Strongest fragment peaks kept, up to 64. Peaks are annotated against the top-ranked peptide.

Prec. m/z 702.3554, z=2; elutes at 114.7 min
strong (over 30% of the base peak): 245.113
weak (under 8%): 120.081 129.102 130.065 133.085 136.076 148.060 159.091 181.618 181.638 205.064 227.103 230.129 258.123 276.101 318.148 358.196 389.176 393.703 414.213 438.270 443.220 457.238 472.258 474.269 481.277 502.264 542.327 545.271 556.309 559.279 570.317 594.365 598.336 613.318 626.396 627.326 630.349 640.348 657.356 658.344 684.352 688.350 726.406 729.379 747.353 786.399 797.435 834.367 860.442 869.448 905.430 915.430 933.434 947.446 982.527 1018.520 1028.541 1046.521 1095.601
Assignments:
ion	m/z
y1	148.060
y2	245.113
y3	358.196
b2	258.123
b5	559.279
b6	658.344
b7	729.379
b8	786.399
b9	933.434
b10	1046.521
y2-H2O	227.103
b9-H2O	915.430
b11-CH4SO	1095.601
a2	230.129
a6	630.349
a10	1018.520
internal GM[Oxidation]	205.064
internal AGM[Oxidation]	276.101
internal GM[Oxidation]L	318.148
imm. W	159.091
Ranking:
1. WAMLGVAGM[Oxidation]LLPE (0.99)
Calculated monoisotopic mass: 1402.6989 Da
Error: -1.9 ppm
Share of listed intensity explained: 71%
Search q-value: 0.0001
Protein: Chlorophyll a-b binding protein 4, chloroplastic (LHCA4, P27521)
Position in protein: 102-114
Organism: Arabidopsis thaliana
Peptide ends: one end was not made by the enzyme
Order taken from the database: W1-A2, M3-G5

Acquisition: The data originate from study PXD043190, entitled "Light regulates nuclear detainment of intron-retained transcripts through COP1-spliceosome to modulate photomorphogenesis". The sample under study is from Arabidopsis thaliana. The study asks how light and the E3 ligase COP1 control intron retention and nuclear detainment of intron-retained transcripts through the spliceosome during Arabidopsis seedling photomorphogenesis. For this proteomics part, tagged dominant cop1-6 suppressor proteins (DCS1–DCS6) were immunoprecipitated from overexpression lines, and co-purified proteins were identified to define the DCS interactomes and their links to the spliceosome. Enzymatic digestion was performed using trypsin. Measured on Orbitrap Fusion (HCD).